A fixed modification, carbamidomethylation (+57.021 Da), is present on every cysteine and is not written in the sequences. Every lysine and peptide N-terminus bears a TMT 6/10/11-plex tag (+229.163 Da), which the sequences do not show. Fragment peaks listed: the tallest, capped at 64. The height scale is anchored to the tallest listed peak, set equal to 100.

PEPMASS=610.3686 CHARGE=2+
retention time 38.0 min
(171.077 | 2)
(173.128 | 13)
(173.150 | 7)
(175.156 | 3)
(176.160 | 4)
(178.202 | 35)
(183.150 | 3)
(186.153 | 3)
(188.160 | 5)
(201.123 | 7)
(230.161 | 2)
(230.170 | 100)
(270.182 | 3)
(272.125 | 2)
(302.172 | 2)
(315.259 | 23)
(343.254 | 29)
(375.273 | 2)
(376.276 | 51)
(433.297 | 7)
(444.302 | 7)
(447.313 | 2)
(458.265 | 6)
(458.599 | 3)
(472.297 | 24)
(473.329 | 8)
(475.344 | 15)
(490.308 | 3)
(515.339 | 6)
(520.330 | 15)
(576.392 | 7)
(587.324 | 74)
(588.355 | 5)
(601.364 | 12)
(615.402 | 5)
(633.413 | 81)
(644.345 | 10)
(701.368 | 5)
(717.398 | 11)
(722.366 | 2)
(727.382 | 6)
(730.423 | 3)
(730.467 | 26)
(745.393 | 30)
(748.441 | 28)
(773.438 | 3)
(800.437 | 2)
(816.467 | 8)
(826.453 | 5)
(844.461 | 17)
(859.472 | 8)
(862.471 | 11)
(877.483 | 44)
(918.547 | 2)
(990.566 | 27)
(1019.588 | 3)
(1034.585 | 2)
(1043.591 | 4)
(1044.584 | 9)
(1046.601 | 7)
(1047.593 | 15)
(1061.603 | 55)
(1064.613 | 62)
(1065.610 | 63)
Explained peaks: 173.128 internal-TV-CO, 201.123 internal-TV, 230.170 tag ion, 315.259 a_1, 343.254 b_1, 376.276 y_1, 444.302 a_2, 472.297 b_2, 475.344 y_2, 576.392 y_3, 587.324 b_3, 601.364 precursor-H2O++, 615.402 y_4-H2O, 633.413 y_4, 644.345 b_4, 717.398 a_5, 727.382 b_5-H2O, 730.423 y_5-H2O, 745.393 b_5, 748.441 y_5, 816.467 a_6, 826.453 b_6-H2O, 844.461 b_6, 859.472 y_6-H2O, 877.483 y_6
Ranking:
- IEDGTVK: confident, 99%
Mods: only the fixed ones
Elemental formula: C48[13C]8H96N10[15N]2O17
Calculated monoisotopic mass: 1218.7225 Da
Precursor error: +0.1 ppm
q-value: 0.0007

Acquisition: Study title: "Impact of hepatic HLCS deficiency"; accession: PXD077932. The sample material stems from Mus musculus. Proteins were subjected to digestion with trypsin. Fragmentation: HCD; instrument: Orbitrap Fusion Lumos.